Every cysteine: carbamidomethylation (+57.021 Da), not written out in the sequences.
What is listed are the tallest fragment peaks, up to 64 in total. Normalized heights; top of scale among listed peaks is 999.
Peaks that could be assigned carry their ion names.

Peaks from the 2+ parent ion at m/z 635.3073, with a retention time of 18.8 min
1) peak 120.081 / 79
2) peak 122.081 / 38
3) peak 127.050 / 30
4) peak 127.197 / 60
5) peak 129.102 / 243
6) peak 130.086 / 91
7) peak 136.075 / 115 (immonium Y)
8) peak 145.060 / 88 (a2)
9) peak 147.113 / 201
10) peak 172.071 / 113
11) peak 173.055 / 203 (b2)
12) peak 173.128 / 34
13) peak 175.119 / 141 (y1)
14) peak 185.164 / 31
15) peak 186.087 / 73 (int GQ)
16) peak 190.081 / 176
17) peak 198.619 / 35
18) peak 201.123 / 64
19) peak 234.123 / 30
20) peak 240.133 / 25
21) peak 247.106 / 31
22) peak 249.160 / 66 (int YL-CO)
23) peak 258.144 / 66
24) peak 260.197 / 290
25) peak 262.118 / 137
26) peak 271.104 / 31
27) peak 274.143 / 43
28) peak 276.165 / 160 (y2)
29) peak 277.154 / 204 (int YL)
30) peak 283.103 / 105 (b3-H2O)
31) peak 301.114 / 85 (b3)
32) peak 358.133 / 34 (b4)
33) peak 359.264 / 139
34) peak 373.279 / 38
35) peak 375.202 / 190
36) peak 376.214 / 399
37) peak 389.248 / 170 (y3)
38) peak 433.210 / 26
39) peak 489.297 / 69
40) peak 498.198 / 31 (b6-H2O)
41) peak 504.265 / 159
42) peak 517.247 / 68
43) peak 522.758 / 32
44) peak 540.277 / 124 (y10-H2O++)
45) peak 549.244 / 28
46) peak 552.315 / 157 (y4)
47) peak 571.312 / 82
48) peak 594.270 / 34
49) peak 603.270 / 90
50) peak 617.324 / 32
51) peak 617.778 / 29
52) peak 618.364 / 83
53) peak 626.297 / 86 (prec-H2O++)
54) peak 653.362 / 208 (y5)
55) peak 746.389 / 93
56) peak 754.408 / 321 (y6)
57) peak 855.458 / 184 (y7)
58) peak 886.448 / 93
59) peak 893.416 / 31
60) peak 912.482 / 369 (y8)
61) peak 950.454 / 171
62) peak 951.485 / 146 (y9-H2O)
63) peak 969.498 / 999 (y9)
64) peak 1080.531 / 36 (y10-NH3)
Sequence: DGQGGTTTYLTR, probability 99%
Chemical formula: C52H84N16O21
Precursor mass error: +0.3 ppm
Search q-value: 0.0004
Measured neutral mass: 1268.600 Da
Residues the ladder does not order: D1-G2

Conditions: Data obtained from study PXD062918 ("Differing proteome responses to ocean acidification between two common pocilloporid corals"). Source species: Stylophora pistillata. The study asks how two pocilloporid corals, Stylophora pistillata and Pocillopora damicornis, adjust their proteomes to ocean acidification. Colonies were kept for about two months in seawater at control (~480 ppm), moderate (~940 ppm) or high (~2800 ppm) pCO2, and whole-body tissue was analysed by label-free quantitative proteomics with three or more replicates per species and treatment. Sample conditions: material: whole body tissue; treatment: seawater pCO2 ~480 ppm (control); time: 62 days; medium: seawater at 28 C; method: Q Exactive HF, label-free. For digestion, trypsin was used. Which fragmentation method? HCD.